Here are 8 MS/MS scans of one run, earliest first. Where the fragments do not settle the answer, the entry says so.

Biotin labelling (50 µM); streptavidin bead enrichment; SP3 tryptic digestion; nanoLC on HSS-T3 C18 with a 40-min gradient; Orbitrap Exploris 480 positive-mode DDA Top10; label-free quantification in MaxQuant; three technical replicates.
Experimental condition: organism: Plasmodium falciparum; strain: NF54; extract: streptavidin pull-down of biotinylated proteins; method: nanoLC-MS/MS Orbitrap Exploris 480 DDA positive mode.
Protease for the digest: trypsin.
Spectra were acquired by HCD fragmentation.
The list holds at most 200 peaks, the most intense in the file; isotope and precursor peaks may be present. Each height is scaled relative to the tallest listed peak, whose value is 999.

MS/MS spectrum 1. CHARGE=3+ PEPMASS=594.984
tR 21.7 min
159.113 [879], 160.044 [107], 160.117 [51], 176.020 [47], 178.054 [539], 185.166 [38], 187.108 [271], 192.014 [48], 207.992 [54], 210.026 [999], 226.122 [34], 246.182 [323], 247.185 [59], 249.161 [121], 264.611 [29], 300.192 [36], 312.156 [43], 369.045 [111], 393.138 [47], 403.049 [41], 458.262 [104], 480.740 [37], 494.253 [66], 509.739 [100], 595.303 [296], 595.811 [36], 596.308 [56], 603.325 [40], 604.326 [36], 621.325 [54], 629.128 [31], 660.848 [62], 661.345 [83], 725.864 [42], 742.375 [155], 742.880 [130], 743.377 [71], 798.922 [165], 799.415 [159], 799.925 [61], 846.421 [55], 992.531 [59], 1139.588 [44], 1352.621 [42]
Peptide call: SVLYDNVDKKYPDVK (prob. 0.99)
Peak assignments:
a2+	159.113
a2+ M+1	160.117
b2+	187.108
y2+	246.182
y2+ M+1	247.185
b3+	300.192
internal-PDV	312.156
internal-YDN	393.138
y4+	458.262
y10++	603.325
y5+	621.325
y11++	660.848
y11++ M+1	661.345
y12++	742.375
y12++ M+1	742.880
y12++ M+2	743.377
y13++	798.922
y8+	992.531

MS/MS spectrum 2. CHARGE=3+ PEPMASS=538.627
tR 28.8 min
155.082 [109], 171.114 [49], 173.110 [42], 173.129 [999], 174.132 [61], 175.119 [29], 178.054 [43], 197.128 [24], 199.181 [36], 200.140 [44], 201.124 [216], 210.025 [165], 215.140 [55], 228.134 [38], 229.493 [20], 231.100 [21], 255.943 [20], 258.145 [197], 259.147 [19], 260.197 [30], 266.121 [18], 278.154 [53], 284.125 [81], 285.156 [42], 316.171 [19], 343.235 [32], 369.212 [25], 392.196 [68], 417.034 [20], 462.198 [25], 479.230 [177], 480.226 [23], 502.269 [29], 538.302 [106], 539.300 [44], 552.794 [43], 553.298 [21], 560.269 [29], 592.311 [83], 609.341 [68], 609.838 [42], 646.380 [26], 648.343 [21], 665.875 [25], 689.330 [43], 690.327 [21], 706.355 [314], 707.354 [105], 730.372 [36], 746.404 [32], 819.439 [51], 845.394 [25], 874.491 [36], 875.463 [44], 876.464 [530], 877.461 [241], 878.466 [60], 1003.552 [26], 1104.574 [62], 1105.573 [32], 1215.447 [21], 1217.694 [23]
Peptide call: GPEIITEEVKEEIK (prob. 0.90)
Peak assignments:
b2+	155.082
y2+	260.197
b3+	284.125
y8++	502.269
y9++	552.794
y9++ M+1	553.298
y10++	609.341
y10++ M+1	609.838
y5+	646.380
y11++	665.875
y7+	874.491
y9+	1104.574
y9+ M+1	1105.573

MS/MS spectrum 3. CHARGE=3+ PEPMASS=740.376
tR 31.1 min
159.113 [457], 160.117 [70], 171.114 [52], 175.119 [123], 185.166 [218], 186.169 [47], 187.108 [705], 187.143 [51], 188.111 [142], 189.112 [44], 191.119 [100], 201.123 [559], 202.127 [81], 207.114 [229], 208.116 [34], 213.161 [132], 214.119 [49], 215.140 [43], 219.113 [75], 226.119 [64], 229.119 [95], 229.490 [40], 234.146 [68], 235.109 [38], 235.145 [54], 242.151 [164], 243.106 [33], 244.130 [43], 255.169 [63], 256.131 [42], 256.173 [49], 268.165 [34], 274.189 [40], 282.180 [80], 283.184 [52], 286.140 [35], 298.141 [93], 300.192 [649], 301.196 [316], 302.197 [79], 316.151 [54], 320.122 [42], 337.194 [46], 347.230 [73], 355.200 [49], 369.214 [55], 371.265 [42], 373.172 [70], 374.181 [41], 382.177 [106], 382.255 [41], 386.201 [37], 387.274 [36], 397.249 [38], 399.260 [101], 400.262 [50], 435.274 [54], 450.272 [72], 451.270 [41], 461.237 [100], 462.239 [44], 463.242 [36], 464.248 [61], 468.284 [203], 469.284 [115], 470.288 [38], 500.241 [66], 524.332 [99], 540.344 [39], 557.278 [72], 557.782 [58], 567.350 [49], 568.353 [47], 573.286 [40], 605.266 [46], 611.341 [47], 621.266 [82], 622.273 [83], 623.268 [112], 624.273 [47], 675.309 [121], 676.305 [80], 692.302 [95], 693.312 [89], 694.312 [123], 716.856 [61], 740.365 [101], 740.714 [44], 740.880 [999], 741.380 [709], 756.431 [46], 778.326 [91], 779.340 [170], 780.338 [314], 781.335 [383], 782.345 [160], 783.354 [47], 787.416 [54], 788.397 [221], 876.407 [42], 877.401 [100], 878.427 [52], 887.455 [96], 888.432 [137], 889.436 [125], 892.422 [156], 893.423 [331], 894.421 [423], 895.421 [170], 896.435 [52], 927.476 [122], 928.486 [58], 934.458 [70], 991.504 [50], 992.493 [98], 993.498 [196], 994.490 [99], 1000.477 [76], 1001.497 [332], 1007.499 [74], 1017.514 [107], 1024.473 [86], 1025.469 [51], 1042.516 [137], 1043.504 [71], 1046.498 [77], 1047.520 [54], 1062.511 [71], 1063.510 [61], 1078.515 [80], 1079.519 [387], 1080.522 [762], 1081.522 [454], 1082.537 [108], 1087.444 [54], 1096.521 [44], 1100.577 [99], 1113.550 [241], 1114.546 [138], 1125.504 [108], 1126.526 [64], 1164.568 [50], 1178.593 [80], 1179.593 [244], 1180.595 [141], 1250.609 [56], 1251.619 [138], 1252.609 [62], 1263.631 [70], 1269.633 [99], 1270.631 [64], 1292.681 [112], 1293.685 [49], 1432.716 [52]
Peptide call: DKESLTLYGVADGNTMHLVR (prob. 0.90)
Peak assignments:
y1+	175.119
b2-H2O+	226.119
b2+	244.130
y2+	274.189
b3+	373.172
y3+	387.274
y8++	464.248
y4+	524.332
y10++	557.278
y10++ M+1	557.782
b5+	573.286
y13++	716.856
y6+	756.431
b7+	787.416
y8+	927.476
y8+ M+1	928.486
b9+	1007.499
y9+	1042.516
y10-NH3+	1096.521
y10+	1113.550
y10+ M+1	1114.546
y12-H2O+	1251.619
y12+	1269.633
y12+ M+1	1270.631
y13+	1432.716

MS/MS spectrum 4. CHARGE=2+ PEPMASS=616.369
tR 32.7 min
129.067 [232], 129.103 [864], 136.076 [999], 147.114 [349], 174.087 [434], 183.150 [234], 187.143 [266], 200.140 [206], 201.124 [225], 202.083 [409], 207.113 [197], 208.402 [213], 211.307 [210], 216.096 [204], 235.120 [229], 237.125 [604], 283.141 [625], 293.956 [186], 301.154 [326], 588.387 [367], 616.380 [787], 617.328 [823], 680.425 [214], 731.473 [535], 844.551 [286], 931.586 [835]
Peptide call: NSVSLGSIIITK (prob. 0.90)
Peak assignments:
y1-H2O+	129.103
y1+	147.114
a2+	174.087
internal-SL	201.124
b2+	202.083
b3-H2O+	283.141
b3+	301.154
y7+	731.473
y8+	844.551
y9+	931.586

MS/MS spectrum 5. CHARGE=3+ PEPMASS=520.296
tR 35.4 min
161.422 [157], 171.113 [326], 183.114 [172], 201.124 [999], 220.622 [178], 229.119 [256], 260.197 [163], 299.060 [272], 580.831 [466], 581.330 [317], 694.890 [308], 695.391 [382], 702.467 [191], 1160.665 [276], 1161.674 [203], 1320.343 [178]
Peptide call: GLDISEEIKNSLLK (prob. 0.60)
Peak assignments:
b2+	171.113
y2+	260.197
y10++	580.831
y10++ M+1	581.330
y12++	694.890
y12++ M+1	695.391

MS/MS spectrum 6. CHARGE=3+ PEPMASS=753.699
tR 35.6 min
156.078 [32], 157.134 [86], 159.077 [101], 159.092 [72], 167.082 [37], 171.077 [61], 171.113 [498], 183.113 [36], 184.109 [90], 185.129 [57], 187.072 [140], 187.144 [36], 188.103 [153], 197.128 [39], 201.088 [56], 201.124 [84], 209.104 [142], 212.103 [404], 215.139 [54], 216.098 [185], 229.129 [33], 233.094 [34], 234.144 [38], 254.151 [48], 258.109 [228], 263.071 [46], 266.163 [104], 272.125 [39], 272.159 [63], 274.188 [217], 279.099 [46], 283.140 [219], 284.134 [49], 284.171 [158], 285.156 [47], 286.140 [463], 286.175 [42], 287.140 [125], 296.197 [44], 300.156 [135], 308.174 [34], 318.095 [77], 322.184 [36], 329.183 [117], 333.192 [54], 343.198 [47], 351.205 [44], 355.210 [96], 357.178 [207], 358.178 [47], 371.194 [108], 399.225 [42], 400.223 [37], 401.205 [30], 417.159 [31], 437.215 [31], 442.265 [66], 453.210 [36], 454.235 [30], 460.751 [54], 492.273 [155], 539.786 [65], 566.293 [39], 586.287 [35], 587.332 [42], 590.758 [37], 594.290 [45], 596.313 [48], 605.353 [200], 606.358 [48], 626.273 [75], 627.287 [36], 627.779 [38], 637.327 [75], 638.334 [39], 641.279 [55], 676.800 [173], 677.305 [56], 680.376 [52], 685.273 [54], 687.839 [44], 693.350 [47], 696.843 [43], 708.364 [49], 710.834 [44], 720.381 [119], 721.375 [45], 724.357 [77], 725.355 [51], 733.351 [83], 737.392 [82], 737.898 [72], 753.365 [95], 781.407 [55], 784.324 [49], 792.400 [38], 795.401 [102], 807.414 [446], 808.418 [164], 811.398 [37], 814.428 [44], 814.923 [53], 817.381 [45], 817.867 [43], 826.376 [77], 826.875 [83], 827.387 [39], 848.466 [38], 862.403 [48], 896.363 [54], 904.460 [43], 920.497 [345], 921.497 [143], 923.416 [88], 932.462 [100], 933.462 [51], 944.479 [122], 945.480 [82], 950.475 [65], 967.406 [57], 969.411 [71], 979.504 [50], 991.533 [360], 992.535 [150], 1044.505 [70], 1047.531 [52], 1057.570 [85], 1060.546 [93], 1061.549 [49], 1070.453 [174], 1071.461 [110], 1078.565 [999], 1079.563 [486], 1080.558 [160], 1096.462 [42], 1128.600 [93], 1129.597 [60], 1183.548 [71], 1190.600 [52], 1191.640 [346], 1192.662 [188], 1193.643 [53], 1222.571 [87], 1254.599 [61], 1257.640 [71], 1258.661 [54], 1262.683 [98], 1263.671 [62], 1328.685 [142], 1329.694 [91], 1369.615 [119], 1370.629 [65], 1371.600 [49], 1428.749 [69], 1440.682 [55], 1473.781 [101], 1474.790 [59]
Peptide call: NTSDDVAEVAEALYTYKDVR (prob. 0.90)
Peak assignments:
a2+	188.103
b2+	216.098
y2+	274.188
y5+	680.376
b7-H2O+	685.273
y6+	781.407
y14++	814.428
y14++ M+1	814.923
y7+	944.479
y7+ M+1	945.480
y8+	1057.570
y9+	1128.600
y9+ M+1	1129.597
y10+	1257.640
y11+	1328.685
y11+ M+1	1329.694
Probable second peptide in the scan: VADALTNAVAHVDDM[+15.9949]PNALSALSDLHAHK (4+, m/z 753.88): b2+ 171.113, y2+ 284.171, b3+ 286.140, y3+ 355.210, b4+ 357.178, y5+ 605.353, y6+ 720.381, y7+ 807.414, y8+ 920.497, y9+ 991.533, y10+ 1078.565, y12+ 1262.683, y14+ 1473.781

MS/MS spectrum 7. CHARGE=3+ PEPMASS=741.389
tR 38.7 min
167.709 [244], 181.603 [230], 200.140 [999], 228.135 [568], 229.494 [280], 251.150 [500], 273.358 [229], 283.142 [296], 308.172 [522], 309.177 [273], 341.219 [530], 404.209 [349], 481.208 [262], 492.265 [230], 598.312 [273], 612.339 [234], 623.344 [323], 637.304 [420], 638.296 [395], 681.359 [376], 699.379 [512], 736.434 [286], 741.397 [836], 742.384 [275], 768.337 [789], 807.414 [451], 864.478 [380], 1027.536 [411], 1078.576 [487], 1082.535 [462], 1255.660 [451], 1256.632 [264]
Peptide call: HLTIFSPDGNLYQIEYAIK (prob. 0.90)
Peak assignments:
b2+	251.150
b11++	598.312
b5+	612.339
y5+	623.344
b6-H2O+	681.359
b6+	699.379
y6+	736.434
y7+	864.478
y8+	1027.536
b10+	1082.535

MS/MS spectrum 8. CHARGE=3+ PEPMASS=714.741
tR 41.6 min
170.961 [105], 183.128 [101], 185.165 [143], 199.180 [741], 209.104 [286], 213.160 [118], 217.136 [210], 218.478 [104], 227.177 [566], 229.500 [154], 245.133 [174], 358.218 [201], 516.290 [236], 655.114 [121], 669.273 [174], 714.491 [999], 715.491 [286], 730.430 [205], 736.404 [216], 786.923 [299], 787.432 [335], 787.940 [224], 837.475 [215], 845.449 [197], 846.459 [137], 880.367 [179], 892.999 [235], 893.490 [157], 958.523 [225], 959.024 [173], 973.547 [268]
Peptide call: LIMLVTGVDNIKDTIPFPR (prob. 0.90)
Peak assignments:
internal-LV-CO	185.165
a2+	199.180
internal-LV	213.160
internal-IM-CO	217.136
b2+	227.177
internal-IM	245.133
b3+	358.218
y4+	516.290
y6+	730.430
y13++	736.404
y14++	786.923
y14++ M+1	787.432
y14++ M+2	787.940
y7+	845.449
y7+ M+1	846.459
y16++	892.999
y17++	958.523
y17++ M+1	959.024
y8+	973.547